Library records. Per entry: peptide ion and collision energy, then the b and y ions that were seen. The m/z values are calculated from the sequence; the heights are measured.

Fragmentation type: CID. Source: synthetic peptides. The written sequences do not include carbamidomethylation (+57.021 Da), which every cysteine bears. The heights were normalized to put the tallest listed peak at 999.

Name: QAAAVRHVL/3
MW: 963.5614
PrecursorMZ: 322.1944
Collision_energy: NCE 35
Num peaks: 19
132.1019 119 y1
200.1030 29 b2
231.1703 77 y2
262.6688 91 y4(2+)
271.1401 10 b3
299.1770 20 b6(2+)
312.2030 25 y5(2+)
342.1772 2 b4
347.7216 999 y6(2+)
367.7065 66 b7(2+)
368.2292 66 y3
383.2401 752 y7(2+)
417.2407 616 b8(2+)
418.7587 135 y8(2+)
441.2456 6 b5
524.3303 12 y4
597.3467 1 b6
623.3987 6 y5
734.4056 1 b7

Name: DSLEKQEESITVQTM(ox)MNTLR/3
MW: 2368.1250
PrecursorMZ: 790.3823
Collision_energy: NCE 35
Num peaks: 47
252.1505 49 y4(2+)
287.1476 31 b5(2+)
288.2030 118 y2
316.1503 28 b3
351.1768 29 b6(2+)
389.2507 67 y3
391.1884 28 y6(2+)
415.6982 27 b7(2+)
445.1929 75 b4
480.2195 44 b8(2+)
503.2936 162 y4
505.7415 72 y8(2+)
523.7355 63 b9(2+)
555.2758 161 y9(2+)
573.2878 98 b5
580.2775 103 b10(2+)
605.7996 157 y10(2+)
630.8013 183 b11(2+)
634.3341 69 y5
662.3416 175 y11(2+)
680.3356 206 b12(2+)
701.3464 453 b6
744.3648 189 b13(2+)
781.3695 999 y6
830.3890 134 b7
834.9002 91 y14(2+)
868.4064 89 b15(2+)
882.4172 499 y7
898.9295 201 y15(2+)
933.9266 293 b16(2+)
959.4316 159 b8
962.9770 214 y16(2+)
990.9481 231 b17(2+)
1010.4758 442 y8
1027.4983 73 y17(2+)
1041.4719 253 b18(2+)
1046.4636 226 b9
1098.0139 368 b19(2+)
1109.5442 127 y9
1127.5563 35 y19(2+)
1159.5477 156 b10
1210.5918 116 y10
1260.5955 97 b11
1323.6759 17 y11
1359.6638 94 b12
1487.7224 13 b13
1588.7700 6 b14

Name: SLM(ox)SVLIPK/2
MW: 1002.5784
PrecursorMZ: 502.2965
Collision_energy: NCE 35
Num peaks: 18
147.1128 27 y1
201.1234 113 b2
235.6705 4 y4(2+)
244.1656 356 y2
285.2047 8 y5(2+)
348.1588 65 b3
357.2496 83 y3
402.2384 999 y7(2+)
435.1908 38 b4
470.3337 168 y4
534.2592 34 b5
569.4021 77 y5
647.3433 54 b6
656.4341 246 y6
760.4274 283 b7
803.4695 428 y7
857.4801 79 b8
916.5536 1 y8

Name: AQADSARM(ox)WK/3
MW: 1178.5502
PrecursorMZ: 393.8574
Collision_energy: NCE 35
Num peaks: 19
147.1128 3 y1
167.0997 4 y2(2+)
200.1030 172 b2
240.6174 1 y3(2+)
271.1401 17 b3
333.1921 2 y2
354.1865 2 y5(2+)
386.1670 9 b4
397.7025 33 y6(2+)
424.1900 1 b8(2+)
455.2160 96 y7(2+)
480.2275 3 y3
490.7346 999 y8(2+)
554.7639 100 y9(2+)
636.3286 1 y4
700.3373 1 b7
707.3657 1 y5
794.3978 1 y6
847.3727 1 b8

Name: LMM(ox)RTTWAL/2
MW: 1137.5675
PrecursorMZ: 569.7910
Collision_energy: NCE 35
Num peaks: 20
203.1390 82 y2
245.1318 27 b2
325.1617 11 b5(2+)
374.2110 3 y6(2+)
389.2183 63 y3
392.1672 12 b3
447.7287 102 y7(2+)
468.7251 180 b7(2+)
490.2660 336 y4
504.2437 999 b8(2+)
513.2490 104 y8(2+)
548.2683 210 b4
591.3137 4 y5
649.3160 22 b5
747.4148 34 y6
750.3637 88 b6
894.4502 86 y7
936.4430 210 b7
1007.4801 108 b8
1025.4907 7 y8

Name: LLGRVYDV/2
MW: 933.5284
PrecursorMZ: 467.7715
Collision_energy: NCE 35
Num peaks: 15
227.1754 304 b2
233.1132 163 y2
284.1969 4 b3
351.7185 11 b6(2+)
396.1765 38 y3
409.2320 409 b7(2+)
411.2294 58 y7(2+)
440.2980 61 b4
495.2449 16 y4
539.3664 107 b5
651.3461 12 y5
702.4297 325 b6
708.3675 999 y6
817.4567 200 b7
821.4516 91 y7

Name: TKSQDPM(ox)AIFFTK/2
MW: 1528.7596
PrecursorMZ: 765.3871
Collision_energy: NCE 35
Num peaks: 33
230.1499 61 b2
248.1605 27 y2
317.1819 28 b3
329.1638 1 b6(2+)
395.2289 54 y3
437.2306 16 y7(2+)
438.2000 8 b8(2+)
445.2405 19 b4
485.7570 13 y8(2+)
542.2973 261 y4
543.2704 59 y9(2+)
560.2675 613 b5
568.2762 8 b10(2+)
607.2997 2 y10(2+)
641.8105 15 b11(2+)
650.8157 12 y11(2+)
655.3813 46 y5
657.3203 11 b6
692.3343 19 b12(2+)
714.8632 38 y12(2+)
726.4185 36 y6
804.3557 11 b7
873.4539 7 y7
875.3928 25 b8
970.5067 999 y8
988.4768 134 b9
1085.5336 146 y9
1135.5452 71 b10
1213.5922 81 y10
1282.6136 127 b11
1300.6241 436 y11
1383.6613 33 b12
1428.7191 1 y12

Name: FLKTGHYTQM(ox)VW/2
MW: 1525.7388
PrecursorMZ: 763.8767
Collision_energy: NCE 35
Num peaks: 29
261.1598 22 b2
304.1656 28 y2
342.6950 1 b6(2+)
389.2547 13 b3
424.2267 7 b7(2+)
451.2010 25 y3
474.7505 2 b8(2+)
490.3024 21 b4
519.2291 1 y8(2+)
538.7798 16 b9(2+)
547.3239 22 b5
579.2595 19 y4
612.2975 197 b10(2+)
633.8004 88 y10(2+)
661.8317 999 b11(2+)
680.3073 20 y5
684.3828 82 b6
690.3425 18 y11(2+)
843.3705 26 y6
847.4461 89 b7
948.4938 47 b8
980.4294 29 y7
1037.4509 35 y8
1076.5524 65 b9
1138.4987 102 y9
1223.5878 49 b10
1266.5936 34 y10
1322.6561 15 b11
1379.6776 1 y11

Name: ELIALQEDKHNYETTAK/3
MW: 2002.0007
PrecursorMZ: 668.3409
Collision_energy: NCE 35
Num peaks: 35
218.1499 8 y2
243.1339 77 b2
275.1476 1 y5(2+)
319.1976 11 y3
356.2180 37 b3
420.2453 55 y4
427.2551 36 b4
482.2302 98 y8(2+)
520.7848 6 b9(2+)
540.3392 23 b5
546.2776 248 y9(2+)
549.2878 52 y5
589.3142 28 b10(2+)
603.7911 69 y10(2+)
646.3357 67 b11(2+)
668.3124 12 y11(2+)
668.3978 12 b6
712.3512 87 y6
727.8674 10 b12(2+)
732.3417 409 y12(2+)
788.8837 610 y13(2+)
792.3887 34 b13(2+)
797.4404 8 b7
824.4023 999 y14(2+)
826.3941 130 y7
880.9443 715 y15(2+)
893.4363 12 b15(2+)
912.4673 45 b8
928.9549 67 b16(2+)
937.4863 21 y16(2+)
963.4531 53 y8
1040.5623 6 b9
1091.5480 9 y9
1206.5750 6 y10
1335.6176 3 y11

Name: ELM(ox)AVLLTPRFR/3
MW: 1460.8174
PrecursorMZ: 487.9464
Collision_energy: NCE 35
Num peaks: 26
161.5973 1 y2(2+)
175.1190 11 y1
243.1339 17 b2
288.1743 30 y4(2+)
322.1874 5 y2
338.6981 231 y5(2+)
390.1693 10 b3
395.2401 162 y6(2+)
451.7822 999 y7(2+)
461.2065 132 b4
478.2885 73 y3
501.3164 128 y8(2+)
536.8349 309 y9(2+)
560.2748 9 b5
570.8259 3 b10(2+)
575.3412 7 y4
610.3526 116 y10(2+)
644.3601 6 b11(2+)
666.8947 7 y11(2+)
673.3589 5 b6
676.3889 3 y5
786.4430 5 b7
789.4730 1 y6
887.4907 1 b8
984.5435 1 b9
1072.6626 1 y9

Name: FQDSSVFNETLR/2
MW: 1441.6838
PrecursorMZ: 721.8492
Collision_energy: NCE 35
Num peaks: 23
276.1343 214 b2
288.2030 54 y2
389.2507 163 y3
390.2060 4 y6(2+)
391.1612 143 b3
478.1932 109 b4
483.2562 15 y8(2+)
518.2933 128 y4
565.2253 55 b5
632.3362 301 y5
648.3149 247 y11(2+)
664.2937 171 b6
779.4046 889 y6
811.3621 51 b7
878.4730 349 y7
925.4050 50 b8
965.5051 305 y8
1052.5371 289 y9
1054.4476 72 b9
1155.4952 22 b10
1167.5641 999 y10
1268.5793 57 b11
1295.6227 18 y11